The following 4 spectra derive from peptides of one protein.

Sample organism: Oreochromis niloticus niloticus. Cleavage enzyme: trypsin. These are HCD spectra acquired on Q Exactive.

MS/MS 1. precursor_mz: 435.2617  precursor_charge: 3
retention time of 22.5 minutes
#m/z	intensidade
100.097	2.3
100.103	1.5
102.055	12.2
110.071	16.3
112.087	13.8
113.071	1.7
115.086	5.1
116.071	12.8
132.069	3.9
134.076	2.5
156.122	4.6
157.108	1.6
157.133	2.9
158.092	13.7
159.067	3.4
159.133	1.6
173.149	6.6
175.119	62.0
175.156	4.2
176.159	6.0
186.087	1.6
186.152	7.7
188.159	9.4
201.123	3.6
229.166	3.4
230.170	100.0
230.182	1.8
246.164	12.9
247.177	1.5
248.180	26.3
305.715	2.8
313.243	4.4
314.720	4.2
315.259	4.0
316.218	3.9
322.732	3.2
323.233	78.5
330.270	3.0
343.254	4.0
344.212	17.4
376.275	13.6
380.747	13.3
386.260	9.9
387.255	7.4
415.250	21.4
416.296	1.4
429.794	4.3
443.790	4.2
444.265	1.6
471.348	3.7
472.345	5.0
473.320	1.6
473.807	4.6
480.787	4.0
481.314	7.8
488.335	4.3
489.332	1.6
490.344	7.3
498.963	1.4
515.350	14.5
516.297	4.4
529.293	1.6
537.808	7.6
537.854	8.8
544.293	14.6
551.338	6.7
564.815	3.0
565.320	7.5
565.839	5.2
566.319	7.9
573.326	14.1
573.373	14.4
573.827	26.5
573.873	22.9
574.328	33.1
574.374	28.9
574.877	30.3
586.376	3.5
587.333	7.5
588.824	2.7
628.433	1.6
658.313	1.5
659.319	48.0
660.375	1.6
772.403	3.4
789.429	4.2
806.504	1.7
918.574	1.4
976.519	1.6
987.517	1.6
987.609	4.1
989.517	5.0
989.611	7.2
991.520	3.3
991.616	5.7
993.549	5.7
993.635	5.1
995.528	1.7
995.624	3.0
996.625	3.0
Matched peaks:
  102.055 immonium E
  112.087 immonium R-NH3
  157.108 y1-H2O
  158.092 y1-NH3
  175.119 y1
  230.170 tag ion
  314.720 y3-NH3++
  316.218 a1
  323.233 y3++
  344.212 b1
  380.747 y4++
  387.255 a2
  415.250 b2
  480.787 y6++
  515.350 y2-NH3
  516.297 a3
  544.293 b3
  586.376 int DLK[+229.1629]
  628.433 y3-NH3
  659.319 b4
  772.403 b5
Peptide call: [+229.1629]-NAEDLK[+229.1629]R
Confidence: firm, 98%

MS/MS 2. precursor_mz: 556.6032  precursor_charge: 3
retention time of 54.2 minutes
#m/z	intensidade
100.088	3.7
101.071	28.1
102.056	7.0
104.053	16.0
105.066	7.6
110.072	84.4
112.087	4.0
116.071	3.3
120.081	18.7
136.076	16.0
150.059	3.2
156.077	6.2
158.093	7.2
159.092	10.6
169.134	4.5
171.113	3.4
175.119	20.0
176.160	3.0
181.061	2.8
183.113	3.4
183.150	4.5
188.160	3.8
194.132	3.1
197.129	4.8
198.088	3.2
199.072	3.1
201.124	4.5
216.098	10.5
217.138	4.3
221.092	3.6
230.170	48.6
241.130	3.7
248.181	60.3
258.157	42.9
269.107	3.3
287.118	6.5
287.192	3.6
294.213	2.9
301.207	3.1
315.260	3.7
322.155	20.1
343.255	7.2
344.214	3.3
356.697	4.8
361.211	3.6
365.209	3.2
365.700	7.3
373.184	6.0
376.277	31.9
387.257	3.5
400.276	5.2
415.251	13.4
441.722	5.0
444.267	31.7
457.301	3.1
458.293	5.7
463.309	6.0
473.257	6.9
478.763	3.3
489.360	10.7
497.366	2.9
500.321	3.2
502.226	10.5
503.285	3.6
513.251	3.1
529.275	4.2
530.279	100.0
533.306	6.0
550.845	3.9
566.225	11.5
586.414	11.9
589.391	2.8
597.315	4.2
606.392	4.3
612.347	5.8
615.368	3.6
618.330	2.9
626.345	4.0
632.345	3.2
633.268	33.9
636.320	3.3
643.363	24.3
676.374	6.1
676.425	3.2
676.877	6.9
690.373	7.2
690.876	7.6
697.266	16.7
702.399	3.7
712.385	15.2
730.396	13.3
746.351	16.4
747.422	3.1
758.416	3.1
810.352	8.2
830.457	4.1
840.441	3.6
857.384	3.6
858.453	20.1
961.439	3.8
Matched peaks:
  101.071 immonium Q
  102.056 immonium E
  104.053 immonium M
  112.087 immonium R-NH3
  158.093 y1-NH3
  175.119 y1
  230.170 tag ion
  258.157 y2-CH4SO
  287.192 b1
  322.155 y2
  373.184 y3-CH4SO
  387.257 a2
  415.251 b2
  502.226 y4-CH4SO
  513.251 b3-NH3
  530.279 b3
  566.225 y4
  615.368 a4
  633.268 y5-CH4SO
  643.363 b4
  697.266 y5
  702.399 a5
  712.385 b5-H2O
  730.396 b5
  746.351 y6-CH4SO
  810.352 y6
  830.457 a6
  840.441 b6-H2O
  858.453 b6
  961.439 y8-CH4SO
Peptide call: [+229.1629]-GQDLSQIMEDM[+15.9949]R
Confidence: firm, 99%

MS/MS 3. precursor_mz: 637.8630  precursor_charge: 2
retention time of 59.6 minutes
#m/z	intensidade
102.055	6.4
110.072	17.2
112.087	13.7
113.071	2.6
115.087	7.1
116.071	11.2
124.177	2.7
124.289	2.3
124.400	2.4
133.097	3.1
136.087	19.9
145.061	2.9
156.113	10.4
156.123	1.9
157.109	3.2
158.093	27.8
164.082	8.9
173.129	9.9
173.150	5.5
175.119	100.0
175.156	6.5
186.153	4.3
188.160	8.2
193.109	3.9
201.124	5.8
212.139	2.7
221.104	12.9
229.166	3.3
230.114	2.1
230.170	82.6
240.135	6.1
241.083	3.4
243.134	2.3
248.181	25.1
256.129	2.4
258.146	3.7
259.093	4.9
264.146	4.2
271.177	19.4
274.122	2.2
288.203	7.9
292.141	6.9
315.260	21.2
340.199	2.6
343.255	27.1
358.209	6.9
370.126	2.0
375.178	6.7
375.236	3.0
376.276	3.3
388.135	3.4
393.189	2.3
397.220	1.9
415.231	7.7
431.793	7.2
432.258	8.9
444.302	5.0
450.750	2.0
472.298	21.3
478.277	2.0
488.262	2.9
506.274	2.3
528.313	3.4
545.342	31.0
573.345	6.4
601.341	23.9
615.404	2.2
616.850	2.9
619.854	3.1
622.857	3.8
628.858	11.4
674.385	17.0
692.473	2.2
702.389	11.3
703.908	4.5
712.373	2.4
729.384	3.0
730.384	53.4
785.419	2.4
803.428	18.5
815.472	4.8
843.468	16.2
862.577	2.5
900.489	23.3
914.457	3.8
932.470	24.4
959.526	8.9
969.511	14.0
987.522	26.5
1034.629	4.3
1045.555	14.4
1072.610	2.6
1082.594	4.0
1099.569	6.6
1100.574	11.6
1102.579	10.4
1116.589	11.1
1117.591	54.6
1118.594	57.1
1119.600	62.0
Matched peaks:
  102.055 immonium E
  112.087 immonium R-NH3
  145.061 int GS
  157.109 y1-H2O
  158.093 y1-NH3
  173.129 int SL-CO
  175.119 y1
  201.124 int SL
  230.170 tag ion
  240.135 int LGS-H2O
  241.083 int EE-H2O
  243.134 int EL
  258.146 int LGS
  259.093 int EE
  271.177 y2-NH3
  288.203 y2
  315.260 a1
  343.255 b1
  358.209 y3-NH3
  370.126 int EEE-H2O
  375.236 y3
  388.135 int EEE
  415.231 y4-NH3
  432.258 y4
  444.302 a2
  472.298 b2
  528.313 y5-NH3
  545.342 y5
  573.345 a3
  601.341 b3
  628.858 precursor-H2O++
  674.385 y6
  702.389 a4
  712.373 b4-H2O
  730.384 b4
  785.419 y7-H2O
  803.428 y7
  815.472 a5
  843.468 b5
  900.489 b6
  914.457 y8-H2O
  932.470 y8
  959.526 a7
  969.511 b7-H2O
  987.522 b7
  1082.594 b8-H2O
Peptide call: [+229.1629]-LEEELGSLR
Confidence: firm, 99%

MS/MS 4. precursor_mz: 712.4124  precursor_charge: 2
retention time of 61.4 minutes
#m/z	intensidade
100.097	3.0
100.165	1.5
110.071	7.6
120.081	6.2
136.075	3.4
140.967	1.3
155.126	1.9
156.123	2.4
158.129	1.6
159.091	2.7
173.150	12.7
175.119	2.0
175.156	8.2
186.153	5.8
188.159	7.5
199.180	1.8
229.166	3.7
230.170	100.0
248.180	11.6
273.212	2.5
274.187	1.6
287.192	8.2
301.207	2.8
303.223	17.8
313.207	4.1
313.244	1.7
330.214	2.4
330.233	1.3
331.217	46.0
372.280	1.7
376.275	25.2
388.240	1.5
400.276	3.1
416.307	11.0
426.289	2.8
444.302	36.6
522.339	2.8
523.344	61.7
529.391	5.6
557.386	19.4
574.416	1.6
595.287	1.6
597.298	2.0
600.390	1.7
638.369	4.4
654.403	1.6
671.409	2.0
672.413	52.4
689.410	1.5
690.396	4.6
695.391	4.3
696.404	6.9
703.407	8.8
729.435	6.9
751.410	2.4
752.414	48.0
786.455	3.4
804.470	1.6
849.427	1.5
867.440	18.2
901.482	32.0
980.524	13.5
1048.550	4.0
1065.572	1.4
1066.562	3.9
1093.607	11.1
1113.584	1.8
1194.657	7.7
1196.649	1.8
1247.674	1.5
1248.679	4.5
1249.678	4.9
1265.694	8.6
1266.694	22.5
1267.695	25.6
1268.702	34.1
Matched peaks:
  120.081 immonium F
  230.170 tag ion
  303.223 a1
  331.217 b1
  376.275 y1
  416.307 a2
  426.289 b2-H2O
  444.302 b2
  523.344 y2
  529.391 a3
  557.386 b3
  638.369 y3
  654.403 b4-H2O
  672.413 b4
  695.391 y4
  703.407 precursor-H2O++
  729.435 b5
  752.414 y5
  786.455 b6
  849.427 y6-H2O
  867.440 y6
  901.482 b7
  980.524 y7
  1048.550 b8
  1093.607 y8
Peptide call: [+229.1629]-TLLDGGDFK[+229.1629]
Confidence: firm, 99%

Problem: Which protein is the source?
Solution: Keratin 18b (LOC100696071, I3KTF3).

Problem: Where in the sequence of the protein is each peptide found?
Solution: GQDLSQIMEDMR (250-261), NAEDLKR (271-277), LEEELGSLR (353-361), TLLDGGDFK (390-398).

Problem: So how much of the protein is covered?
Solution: They cover 9% of the protein, 37 of its 410 residues.